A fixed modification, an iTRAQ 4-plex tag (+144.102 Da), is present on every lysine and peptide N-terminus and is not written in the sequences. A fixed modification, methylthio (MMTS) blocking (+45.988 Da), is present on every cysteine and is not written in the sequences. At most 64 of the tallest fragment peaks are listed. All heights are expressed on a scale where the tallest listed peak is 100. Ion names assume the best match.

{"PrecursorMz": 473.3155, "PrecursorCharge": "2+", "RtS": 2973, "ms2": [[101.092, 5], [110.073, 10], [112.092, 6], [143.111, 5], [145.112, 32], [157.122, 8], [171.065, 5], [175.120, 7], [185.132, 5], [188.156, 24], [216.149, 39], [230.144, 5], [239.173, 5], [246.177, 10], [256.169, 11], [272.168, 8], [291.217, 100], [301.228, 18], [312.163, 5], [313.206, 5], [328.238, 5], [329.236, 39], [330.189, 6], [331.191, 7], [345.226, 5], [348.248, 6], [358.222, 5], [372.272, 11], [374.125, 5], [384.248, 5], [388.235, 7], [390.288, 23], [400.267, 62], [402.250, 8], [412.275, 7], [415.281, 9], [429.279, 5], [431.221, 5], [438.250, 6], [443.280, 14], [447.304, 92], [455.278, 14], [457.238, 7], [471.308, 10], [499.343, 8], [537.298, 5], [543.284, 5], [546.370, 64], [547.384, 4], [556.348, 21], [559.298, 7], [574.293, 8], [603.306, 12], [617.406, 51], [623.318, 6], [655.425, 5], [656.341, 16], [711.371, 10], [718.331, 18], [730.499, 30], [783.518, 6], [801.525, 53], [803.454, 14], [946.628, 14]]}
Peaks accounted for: y1 291.217, y2 390.288, y3 447.304, y4 546.370, y5 617.406, y6 730.499, b1 216.149, b2 329.236, b3 400.267, b4 499.343, b5 556.348, b6 655.425, a3 372.272, internal VGV 256.169
Putative peptide: ALAVGVK
Confidence in the match: 99%
Not ruled out: none found
PTMs: only the fixed ones; Calculated monoisotopic mass: 944.6262 Da; Precursor error: -10.3 ppm; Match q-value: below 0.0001; Residues the ladder does not order: none

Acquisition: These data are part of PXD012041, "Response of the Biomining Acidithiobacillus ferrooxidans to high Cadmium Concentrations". Sample origin: Acidithiobacillus ferrooxidans ATCC 53993. Sample details: strain: ATCC 53993; material: cells; itraq mix: control (114), adapted to 100 mM CdSO4 (115), 60 min shock in 75 mM CdSO4 (116). The digestion used trypsin. The experiment used TripleTOF 5600 as its mass spectrometer.